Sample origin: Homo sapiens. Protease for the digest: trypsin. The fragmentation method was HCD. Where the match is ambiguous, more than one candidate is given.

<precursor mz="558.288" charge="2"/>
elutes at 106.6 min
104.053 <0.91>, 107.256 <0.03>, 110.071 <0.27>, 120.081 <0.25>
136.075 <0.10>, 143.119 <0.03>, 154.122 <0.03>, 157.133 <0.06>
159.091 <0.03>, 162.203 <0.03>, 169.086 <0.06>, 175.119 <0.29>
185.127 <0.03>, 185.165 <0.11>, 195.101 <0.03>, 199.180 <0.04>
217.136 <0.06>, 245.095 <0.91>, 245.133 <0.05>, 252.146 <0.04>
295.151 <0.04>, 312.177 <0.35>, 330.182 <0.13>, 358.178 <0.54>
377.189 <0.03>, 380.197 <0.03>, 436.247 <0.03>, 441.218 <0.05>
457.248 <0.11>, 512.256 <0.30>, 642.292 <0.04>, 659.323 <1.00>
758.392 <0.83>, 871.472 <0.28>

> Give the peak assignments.
175.119: y(1) +R
312.177: y(2) +H
441.218: y(3) +E
512.256: y(4) +A
659.323: y(5) +F
758.392: y(6) +V
871.472: y(7) +L
436.247: y(7)++
245.095: b(2) +[+42.0106]-AM
358.178: b(3) +L
457.248: b(4) +V
295.151: y(2)-NH3
642.292: y(5)-NH3
330.182: a(3)
217.136: internal ML-CO
245.133: internal ML
104.053: imm. M
110.071: imm. H
120.081: imm. F

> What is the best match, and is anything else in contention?
[+42.0106]-AMLVFAEHR
How sure: 99%

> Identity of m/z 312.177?
At m/z 312.177 the ion is y(2), which denotes the last 2 residues (HR), charge 1+.